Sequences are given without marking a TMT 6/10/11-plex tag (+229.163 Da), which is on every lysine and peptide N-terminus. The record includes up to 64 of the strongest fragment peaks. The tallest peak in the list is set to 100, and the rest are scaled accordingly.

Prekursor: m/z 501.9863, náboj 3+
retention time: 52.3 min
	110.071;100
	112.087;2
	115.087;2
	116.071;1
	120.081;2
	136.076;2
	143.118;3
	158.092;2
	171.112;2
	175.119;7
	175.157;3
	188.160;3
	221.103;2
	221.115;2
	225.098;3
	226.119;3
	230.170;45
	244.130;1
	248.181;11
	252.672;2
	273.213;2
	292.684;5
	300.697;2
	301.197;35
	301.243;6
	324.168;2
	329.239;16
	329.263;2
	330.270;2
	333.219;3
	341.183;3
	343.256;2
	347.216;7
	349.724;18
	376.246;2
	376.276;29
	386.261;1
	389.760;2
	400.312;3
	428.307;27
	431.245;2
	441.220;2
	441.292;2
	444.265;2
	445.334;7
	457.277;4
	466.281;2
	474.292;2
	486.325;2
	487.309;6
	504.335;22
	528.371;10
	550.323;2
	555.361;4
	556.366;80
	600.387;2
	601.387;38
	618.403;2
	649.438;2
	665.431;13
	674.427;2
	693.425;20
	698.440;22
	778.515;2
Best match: VVQHIPPQK
Estimated confidence: 0.99
Competing matches: n/a
Mods: only the fixed ones
Chemical formula: C64[13C]8H120N16[15N]2O16
Calculated mass: 1502.9339 Da
Backbone bonds with an ion: 8 of 8
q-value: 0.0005
Protein: Endoplasmic reticulum transmembrane helix translocase (ATP13A1, Q9HD20)
Position in protein: 390-398
Measured neutral mass: 1502.937 Da
Stretches of unproven order: none
Matched peaks: [(110.071, "H immonium"), (556.366, "b3"), (230.170, "whole tag"), (601.387, "y3"), (301.197, "y3^2"), (376.276, "y1"), (428.307, "b2"), (504.335, "y2"), (698.440, "y4"), (693.425, "b4"), (349.724, "y4^2"), (329.239, "b1"), (665.431, "a4"), (528.371, "a3"), (347.216, "b4^2"), (487.309, "y2-NH3"), (301.243, "a1"), (292.684, "y3-NH3^2"), (226.119, "internal PQ"), (400.312, "a2"), (466.281, "y6-NH3^2"), (486.325, "y2-H2O"), (252.672, "y2^2")]

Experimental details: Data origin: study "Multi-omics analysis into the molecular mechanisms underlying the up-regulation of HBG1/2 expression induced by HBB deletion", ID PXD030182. Material from Homo sapiens was analysed. The study asks how homozygous knockout of HBB in the human erythroid progenitor cell line HUDEP2 leads to up-regulation of HBG1/2 (fetal globin). Wild-type and HBB-knockout cells (three biological replicates each) were compared by ATAC-seq, RNA-seq, TMT-labelled proteomics and TiO2-enriched phosphoproteomics. Experimental condition: strain: HUDEP2; material: cells; mixed conditions: wild type and HBB knockout. The proteins had been digested by trypsin. The peptide ions were fragmented by HCD; the mass spectrometer was LTQ Orbitrap.